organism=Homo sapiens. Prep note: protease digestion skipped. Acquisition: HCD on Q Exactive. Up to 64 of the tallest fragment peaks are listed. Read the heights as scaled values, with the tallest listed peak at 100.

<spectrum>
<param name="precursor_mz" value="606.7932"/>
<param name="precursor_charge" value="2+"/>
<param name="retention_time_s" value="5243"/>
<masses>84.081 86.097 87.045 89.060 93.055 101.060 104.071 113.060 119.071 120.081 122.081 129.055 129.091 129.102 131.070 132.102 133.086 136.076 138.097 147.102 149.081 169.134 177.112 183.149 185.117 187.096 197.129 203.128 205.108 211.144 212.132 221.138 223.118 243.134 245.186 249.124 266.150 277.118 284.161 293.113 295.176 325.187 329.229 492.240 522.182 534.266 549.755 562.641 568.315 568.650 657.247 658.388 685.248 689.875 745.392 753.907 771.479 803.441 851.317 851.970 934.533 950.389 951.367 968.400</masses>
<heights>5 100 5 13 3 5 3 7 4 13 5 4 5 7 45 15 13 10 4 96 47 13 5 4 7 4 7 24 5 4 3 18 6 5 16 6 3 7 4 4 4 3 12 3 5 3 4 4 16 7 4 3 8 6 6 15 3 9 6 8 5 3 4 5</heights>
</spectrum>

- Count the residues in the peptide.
  The peptide has 10 residues.

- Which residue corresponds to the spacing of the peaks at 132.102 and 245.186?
  The separation is 113.084, consistent with leucine or isoleucine (L/I) at residue mass 113.084.

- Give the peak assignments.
  imm L/I at 86.097, y2 at 245.186, y1 at 132.102, imm Y at 136.076, b5 at 685.248, b7-H2O at 851.317, b8 at 968.400, b4 at 522.182, internal PSV at 284.161, b8-NH3 at 951.367, a5 at 657.247, b2 at 293.113, b8-H2O at 950.389, internal PSV-H2O at 266.150

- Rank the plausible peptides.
  YENDYPSVIL, near certain

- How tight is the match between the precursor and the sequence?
  m/z calculated: 606.7928. Resulting error: +0.7 ppm.